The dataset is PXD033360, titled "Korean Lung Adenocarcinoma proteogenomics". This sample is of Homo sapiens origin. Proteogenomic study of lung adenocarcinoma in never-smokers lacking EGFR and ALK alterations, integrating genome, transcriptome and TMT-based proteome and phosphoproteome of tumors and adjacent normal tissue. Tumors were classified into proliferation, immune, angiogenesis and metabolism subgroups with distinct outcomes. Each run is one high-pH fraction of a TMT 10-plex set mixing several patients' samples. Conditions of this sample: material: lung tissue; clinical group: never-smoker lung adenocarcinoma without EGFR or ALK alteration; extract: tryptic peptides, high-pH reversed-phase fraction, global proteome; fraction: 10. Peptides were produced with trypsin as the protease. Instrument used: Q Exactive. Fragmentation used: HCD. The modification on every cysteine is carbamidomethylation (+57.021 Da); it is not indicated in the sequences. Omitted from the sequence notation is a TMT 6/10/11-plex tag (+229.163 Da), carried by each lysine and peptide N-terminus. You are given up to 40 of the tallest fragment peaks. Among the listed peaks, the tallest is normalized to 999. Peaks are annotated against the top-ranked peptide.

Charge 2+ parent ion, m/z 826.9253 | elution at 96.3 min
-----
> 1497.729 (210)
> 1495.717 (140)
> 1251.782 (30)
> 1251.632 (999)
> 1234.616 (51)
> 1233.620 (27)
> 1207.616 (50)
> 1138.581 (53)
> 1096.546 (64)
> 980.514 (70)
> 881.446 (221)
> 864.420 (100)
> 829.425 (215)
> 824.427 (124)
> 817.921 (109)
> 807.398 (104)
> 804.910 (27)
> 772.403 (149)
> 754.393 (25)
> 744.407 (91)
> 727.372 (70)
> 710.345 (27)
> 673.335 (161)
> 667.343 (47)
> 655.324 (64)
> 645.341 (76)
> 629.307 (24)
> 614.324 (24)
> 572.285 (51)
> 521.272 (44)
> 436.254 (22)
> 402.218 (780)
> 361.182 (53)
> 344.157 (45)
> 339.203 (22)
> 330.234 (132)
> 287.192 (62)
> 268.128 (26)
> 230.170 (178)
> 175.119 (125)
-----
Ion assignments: y(1) = 175.119, tag ion = 230.170, int GPP[Oxidation] = 268.128, b(1) = 287.192, y(3)-NH3 = 344.157, y(3) = 361.182, b(2) = 402.218, int PP[Oxidation]GPVG = 521.272, b(4) = 572.285, y(6) = 614.324, a(5) = 645.341, b(5)-H2O = 655.324, b(5) = 673.335, y(7)-NH3 = 710.345, y(7) = 727.372, a(6) = 744.407, b(6)-H2O = 754.393, b(6) = 772.403, y(8)-NH3 = 807.398, p-H2O^2+ = 817.921, y(8) = 824.427, b(7) = 829.425, y(9)-NH3 = 864.420, y(9) = 881.446, y(10) = 980.514, b(10) = 1096.546, y(12) = 1138.581, y(13)-H2O = 1233.620, y(13)-NH3 = 1234.616, y(13) = 1251.632
Proposed peptide: GDP[Oxidation]GTVGPP[Oxidation]GPVGER (prob. 90%)
PTMs: oxidation on P3 and oxidation on P9
Theoretical neutral mass: 1651.8369 Da
Mass error: -0.5 ppm
Matched intensity: 86%
Cleavages seen: 12 of 14
Protein: Collagen alpha-2(V) chain (COL5A2, P05997)
Protein positions: 507-521
Protein's organism: Homo sapiens